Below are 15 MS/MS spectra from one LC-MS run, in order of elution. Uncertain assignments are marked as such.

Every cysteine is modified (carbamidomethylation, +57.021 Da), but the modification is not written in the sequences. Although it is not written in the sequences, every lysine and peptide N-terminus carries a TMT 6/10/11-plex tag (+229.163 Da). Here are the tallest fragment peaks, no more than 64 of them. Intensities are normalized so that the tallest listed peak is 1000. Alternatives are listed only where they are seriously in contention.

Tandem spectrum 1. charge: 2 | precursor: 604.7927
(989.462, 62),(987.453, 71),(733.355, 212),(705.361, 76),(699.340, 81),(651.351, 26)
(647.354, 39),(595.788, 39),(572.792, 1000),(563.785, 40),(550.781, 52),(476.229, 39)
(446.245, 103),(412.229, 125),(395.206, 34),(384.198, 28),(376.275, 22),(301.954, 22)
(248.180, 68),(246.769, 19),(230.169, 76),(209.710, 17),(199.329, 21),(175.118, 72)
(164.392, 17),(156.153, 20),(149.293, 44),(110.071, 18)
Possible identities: no peptide assigned

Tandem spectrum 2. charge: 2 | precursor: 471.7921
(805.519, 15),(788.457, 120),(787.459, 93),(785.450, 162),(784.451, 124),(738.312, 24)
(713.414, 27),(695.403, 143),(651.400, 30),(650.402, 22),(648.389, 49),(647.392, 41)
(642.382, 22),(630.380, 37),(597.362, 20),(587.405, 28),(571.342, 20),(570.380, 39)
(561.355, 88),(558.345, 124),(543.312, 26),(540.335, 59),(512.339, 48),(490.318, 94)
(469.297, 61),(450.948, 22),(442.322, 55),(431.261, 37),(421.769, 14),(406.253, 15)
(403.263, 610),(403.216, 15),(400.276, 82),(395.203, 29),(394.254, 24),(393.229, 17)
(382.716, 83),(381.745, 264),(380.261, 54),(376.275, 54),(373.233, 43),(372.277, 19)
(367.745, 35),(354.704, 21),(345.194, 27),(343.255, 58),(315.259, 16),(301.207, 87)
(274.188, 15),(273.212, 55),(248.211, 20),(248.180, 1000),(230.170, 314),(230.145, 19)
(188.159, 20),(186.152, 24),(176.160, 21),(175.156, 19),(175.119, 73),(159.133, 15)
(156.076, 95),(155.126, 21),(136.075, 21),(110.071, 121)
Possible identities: unassigned

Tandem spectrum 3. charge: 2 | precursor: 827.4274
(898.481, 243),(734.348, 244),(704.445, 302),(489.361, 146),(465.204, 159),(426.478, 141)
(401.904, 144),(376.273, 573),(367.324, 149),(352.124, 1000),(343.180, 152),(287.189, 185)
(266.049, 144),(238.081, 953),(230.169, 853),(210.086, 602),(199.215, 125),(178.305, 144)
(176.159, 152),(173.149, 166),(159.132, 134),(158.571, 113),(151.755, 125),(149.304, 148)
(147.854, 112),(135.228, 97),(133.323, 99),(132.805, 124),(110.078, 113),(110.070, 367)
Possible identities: no confident match

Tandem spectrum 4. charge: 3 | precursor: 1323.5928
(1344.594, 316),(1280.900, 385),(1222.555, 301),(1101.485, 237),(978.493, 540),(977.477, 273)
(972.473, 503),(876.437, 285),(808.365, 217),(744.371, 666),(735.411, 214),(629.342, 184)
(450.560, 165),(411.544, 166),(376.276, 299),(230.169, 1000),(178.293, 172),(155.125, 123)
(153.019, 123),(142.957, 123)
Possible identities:
  GGTM[Oxidation]TDLDEQDDESM[Oxidation]ETTGKDEDENSTGNK 0.60
  anything else 0.40
Fragment matches:
- whole tag, 230.169
- y1+, 376.276
- b5-CH4SO+, 629.342
- y5+, 735.411
- b6+, 808.365
- y12++, 876.437
- b8-CH4SO+, 972.473
- y14++, 977.477
- y7+, 978.493
- y9+, 1222.555
- b11-CH4SO+, 1344.594

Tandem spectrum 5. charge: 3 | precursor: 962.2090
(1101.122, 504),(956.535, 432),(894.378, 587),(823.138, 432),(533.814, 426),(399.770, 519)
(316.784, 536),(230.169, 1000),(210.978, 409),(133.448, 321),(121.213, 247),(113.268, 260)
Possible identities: unknown

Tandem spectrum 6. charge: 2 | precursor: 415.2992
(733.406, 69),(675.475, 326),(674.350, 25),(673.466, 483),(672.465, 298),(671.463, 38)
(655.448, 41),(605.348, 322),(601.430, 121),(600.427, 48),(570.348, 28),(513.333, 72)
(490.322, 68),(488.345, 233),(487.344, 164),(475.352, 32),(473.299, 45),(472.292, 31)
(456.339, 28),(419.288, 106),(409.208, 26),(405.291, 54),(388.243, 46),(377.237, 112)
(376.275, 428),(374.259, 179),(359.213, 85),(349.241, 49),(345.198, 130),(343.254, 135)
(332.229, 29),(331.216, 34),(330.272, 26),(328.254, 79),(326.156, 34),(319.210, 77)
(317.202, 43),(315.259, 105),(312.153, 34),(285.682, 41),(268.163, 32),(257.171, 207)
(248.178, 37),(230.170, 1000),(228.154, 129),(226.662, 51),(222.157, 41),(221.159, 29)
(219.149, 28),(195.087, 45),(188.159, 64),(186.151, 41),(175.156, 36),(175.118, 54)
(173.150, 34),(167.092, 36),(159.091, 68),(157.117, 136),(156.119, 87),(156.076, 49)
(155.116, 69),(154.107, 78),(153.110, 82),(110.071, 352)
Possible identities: none found

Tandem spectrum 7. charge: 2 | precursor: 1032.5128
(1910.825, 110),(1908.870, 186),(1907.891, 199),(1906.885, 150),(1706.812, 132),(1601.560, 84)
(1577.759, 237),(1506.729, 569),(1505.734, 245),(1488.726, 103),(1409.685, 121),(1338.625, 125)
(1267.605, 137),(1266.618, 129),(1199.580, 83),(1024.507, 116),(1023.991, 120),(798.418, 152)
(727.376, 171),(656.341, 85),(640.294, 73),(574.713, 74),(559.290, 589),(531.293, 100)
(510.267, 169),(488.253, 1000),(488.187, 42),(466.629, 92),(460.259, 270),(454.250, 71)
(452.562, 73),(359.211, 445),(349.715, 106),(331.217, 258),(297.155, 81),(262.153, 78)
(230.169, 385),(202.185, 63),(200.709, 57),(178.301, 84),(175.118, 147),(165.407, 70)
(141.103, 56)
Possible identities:
  EEAPAAGGQSAVQETFSR 0.99
Modifications: only the fixed ones | From protein: PR domain zinc finger protein 2 (Prdm2, A2A7B5) | Taxon: Mus musculus
Fragment matches:
- y1+, 175.118
- whole tag, 230.169
- y2+, 262.153
- internal-PAAG, 297.155
- a1+, 331.217
- b1+, 359.211
- a2+, 460.259
- b2+, 488.253
- y4+, 510.267
- a3+, 531.293
- b3+, 559.290
- b4+, 656.341
- b5+, 727.376
- b6+, 798.418
- precursor-NH3++, 1023.991
- y9+, 1024.507
- y12+, 1266.618
- y15-NH3+, 1488.726
- y15+, 1505.734

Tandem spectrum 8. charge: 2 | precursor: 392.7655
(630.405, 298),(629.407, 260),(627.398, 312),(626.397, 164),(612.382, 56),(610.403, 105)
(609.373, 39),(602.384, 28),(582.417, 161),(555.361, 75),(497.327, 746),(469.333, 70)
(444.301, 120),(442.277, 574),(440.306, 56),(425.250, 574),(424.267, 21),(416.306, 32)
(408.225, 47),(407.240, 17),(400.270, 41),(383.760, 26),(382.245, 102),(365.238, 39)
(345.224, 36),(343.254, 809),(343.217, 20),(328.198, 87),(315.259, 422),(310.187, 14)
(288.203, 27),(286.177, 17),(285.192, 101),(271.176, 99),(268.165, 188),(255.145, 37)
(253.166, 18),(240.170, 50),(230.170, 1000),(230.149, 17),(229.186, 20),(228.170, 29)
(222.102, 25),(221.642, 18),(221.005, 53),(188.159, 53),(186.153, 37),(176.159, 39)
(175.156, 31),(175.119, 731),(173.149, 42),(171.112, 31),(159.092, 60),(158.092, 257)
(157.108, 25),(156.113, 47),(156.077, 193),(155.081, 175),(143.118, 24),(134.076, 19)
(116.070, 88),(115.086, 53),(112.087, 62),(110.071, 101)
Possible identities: no confident match

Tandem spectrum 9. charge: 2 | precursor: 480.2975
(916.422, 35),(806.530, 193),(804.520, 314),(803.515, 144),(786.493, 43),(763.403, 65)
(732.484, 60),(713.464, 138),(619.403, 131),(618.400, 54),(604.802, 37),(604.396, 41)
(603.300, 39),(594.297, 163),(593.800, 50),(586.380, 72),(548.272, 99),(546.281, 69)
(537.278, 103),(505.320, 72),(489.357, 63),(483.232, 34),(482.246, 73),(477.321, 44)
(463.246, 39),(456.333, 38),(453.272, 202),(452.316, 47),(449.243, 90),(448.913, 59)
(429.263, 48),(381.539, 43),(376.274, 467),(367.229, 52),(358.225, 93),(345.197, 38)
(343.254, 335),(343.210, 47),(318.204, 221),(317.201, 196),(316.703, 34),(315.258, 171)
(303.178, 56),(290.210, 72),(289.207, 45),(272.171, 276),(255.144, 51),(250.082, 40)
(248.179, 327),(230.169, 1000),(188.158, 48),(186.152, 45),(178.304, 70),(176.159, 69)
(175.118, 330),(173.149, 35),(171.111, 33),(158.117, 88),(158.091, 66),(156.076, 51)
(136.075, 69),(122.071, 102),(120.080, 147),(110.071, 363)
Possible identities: unassigned

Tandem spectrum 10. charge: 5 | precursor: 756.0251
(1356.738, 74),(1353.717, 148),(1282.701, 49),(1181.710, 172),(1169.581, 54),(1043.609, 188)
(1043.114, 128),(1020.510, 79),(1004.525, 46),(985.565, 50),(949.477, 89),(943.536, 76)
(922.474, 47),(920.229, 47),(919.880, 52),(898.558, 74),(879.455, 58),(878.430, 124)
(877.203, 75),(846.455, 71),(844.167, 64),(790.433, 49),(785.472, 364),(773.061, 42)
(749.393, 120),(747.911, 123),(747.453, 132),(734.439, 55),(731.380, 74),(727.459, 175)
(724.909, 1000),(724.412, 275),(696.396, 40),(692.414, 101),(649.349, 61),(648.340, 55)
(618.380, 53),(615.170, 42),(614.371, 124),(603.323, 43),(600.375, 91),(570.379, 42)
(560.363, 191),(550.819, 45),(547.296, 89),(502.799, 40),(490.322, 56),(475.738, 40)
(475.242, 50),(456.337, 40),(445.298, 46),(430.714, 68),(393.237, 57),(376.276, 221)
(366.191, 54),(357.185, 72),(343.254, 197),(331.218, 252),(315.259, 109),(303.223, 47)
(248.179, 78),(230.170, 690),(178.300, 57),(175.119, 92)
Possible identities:
  TSETTEAAQVSKPQGPTFKPPVPPRPQGR 0.90
Modifications: only the fixed ones | From protein: PDZ domain-containing protein 8 (Pdzd8, B9EJ80) | Taxon: Mus musculus
Fragment matches:
- y1+, 175.119
- whole tag, 230.170
- a1+, 303.223
- b1+, 331.218
- b3+, 547.296
- y10++, 550.819
- b4+, 648.340
- b5-H2O+, 731.380
- b5+, 749.393
- y7-NH3+, 790.433
- b12++, 846.455
- b6+, 878.430
- b7+, 949.477
- y16-H2O++, 985.565
- b8+, 1020.510
- y17++, 1043.114
- y25+++, 1043.609
Apparently also in the isolation window: TPSVLPQPSK [z=2] - y1+ 376.276, y3+ 560.363, b4+ 614.371, b5+ 727.459, y5+ 785.472, y6+ 898.558, y9+ 1181.710

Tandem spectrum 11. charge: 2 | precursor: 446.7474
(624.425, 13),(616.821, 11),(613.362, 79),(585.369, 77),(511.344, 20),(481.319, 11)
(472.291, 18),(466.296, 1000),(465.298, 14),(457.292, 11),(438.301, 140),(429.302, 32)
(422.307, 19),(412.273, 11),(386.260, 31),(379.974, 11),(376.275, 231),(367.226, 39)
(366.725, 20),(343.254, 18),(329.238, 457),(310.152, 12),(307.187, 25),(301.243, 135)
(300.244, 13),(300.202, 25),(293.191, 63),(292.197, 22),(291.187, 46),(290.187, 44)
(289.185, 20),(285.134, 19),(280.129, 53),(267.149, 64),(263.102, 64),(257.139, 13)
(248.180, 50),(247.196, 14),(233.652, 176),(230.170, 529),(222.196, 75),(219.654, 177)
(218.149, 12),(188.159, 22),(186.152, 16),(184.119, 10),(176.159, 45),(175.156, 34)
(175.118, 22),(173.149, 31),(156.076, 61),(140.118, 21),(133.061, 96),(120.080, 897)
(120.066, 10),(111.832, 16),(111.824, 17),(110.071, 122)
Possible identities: no reliable match

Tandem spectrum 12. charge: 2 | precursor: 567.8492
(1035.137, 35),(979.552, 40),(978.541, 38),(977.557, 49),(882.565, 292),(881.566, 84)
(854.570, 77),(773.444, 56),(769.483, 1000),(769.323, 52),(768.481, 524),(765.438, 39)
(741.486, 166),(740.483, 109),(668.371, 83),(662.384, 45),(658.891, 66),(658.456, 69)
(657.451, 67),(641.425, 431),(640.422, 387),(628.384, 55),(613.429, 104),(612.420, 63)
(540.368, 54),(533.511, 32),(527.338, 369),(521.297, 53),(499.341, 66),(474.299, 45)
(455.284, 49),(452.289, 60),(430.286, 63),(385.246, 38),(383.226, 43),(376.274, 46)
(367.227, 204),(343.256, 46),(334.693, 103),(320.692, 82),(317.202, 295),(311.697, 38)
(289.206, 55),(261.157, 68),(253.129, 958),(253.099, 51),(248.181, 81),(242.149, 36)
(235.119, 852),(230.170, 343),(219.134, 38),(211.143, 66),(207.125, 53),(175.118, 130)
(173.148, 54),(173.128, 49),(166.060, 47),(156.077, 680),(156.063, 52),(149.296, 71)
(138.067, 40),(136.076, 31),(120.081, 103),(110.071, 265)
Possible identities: not identified

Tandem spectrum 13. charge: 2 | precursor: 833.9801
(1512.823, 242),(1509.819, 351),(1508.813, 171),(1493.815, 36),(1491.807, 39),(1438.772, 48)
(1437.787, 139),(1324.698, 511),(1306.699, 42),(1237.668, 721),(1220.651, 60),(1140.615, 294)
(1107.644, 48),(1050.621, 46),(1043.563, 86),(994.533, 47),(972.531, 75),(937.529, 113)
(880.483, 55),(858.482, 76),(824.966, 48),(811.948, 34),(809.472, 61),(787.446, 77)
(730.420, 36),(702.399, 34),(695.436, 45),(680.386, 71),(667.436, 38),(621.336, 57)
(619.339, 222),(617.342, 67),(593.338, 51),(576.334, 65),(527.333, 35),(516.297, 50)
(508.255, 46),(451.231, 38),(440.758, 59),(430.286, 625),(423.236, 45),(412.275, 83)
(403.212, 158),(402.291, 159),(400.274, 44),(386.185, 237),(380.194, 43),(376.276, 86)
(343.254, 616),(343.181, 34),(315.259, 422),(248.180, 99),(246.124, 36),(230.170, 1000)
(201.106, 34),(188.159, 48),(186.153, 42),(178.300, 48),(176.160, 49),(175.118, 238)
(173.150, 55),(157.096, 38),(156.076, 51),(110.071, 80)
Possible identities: unknown

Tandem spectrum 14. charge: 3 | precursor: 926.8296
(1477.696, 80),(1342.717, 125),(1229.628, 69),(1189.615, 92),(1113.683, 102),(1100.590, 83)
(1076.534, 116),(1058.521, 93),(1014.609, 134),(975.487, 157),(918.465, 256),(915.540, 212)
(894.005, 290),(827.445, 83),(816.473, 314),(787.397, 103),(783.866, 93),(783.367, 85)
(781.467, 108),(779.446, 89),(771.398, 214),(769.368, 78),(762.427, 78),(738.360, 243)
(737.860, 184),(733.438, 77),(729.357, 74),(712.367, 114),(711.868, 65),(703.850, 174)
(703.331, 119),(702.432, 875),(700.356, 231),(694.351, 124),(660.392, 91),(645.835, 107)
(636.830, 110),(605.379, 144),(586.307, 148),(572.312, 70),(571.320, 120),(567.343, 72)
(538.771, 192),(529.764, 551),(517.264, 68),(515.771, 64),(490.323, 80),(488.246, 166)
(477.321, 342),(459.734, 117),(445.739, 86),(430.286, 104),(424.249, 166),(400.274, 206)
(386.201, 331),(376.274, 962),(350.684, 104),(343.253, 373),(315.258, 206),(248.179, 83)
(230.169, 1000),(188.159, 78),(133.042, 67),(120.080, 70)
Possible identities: no peptide assigned
Seems to contain ions of: GHFEAFGTLTDCVVVVNPQTK [z=3] - y1+ 376.274, b2+ 424.249, y2+ 477.321, b3+ 571.320, y3+ 605.379, y4+ 702.432, b5+ 771.398, y5+ 816.473, y6+ 915.540, b6+ 918.465, b7+ 975.487, y7+ 1014.609, b8+ 1076.534, y8+ 1113.683, b9+ 1189.615

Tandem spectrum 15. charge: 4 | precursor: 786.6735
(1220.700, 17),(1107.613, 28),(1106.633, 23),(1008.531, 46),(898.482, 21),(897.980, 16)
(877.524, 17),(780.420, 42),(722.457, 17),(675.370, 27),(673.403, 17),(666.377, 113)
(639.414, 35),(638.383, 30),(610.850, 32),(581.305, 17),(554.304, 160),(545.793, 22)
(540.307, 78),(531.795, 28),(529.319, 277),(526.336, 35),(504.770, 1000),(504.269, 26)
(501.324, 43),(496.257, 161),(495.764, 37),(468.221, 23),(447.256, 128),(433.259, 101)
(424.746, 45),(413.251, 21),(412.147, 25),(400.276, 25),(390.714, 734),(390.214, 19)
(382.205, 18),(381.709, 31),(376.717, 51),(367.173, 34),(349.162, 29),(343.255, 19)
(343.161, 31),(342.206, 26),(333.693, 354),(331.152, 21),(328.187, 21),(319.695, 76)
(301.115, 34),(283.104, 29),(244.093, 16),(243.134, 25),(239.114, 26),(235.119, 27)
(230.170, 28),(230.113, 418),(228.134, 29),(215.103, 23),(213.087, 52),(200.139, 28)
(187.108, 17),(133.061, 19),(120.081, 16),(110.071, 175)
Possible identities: not identified

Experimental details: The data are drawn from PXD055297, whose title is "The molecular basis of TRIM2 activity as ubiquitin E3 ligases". Species listed for the study: Homo sapiens and Mus musculus. Conditions of this sample: method: TMT isobaric labelling, high pH reversed-phase fractionation, nanoLC-MS/MS DDA; fraction: fraction 3. Digestion enzyme: trypsin. Tandem mass spectra were obtained by HCD.